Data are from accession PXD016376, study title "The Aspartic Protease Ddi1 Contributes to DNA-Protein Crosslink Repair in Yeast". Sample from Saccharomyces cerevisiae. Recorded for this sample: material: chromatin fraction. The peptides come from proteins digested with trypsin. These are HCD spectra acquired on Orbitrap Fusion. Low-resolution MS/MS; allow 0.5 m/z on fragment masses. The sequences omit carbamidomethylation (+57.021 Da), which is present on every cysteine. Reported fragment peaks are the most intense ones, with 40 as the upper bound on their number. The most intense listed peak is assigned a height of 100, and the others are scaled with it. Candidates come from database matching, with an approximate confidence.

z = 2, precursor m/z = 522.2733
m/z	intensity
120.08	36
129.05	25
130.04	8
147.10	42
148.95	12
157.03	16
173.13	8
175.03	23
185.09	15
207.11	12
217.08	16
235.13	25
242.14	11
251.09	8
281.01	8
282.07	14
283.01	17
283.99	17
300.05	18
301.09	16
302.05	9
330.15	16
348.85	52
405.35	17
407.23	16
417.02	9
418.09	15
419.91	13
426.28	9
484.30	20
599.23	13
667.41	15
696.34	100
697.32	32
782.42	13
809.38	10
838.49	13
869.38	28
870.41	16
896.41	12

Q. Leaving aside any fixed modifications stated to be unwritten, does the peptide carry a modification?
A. No, nothing to report.

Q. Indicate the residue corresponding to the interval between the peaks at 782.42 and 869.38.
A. Observed 86.96, residue mass 87.03, matched to serine (S).

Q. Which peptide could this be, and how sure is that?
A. SSSDFIFLK
Conf.: confident
Other contenders: -

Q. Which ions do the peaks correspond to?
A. 120.08 -> Imm-F, 129.05 -> y1-H2O, 147.10 -> y1 or a2, 157.03 -> b2-H2O, 175.03 -> b2, 242.14 -> y2-H2O, 407.23 -> y3, 667.41 -> y5, 782.42 -> y6, 869.38 -> y7, 870.41 -> y7 iso1

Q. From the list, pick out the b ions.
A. b2.

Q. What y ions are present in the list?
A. y3, y5, y6 and y7.

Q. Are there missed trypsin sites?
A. No.

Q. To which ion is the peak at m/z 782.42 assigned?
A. The ion y6 gives the peak at m/z 782.42; it corresponds to the last 6 residues (DFIFLK), charge 1+.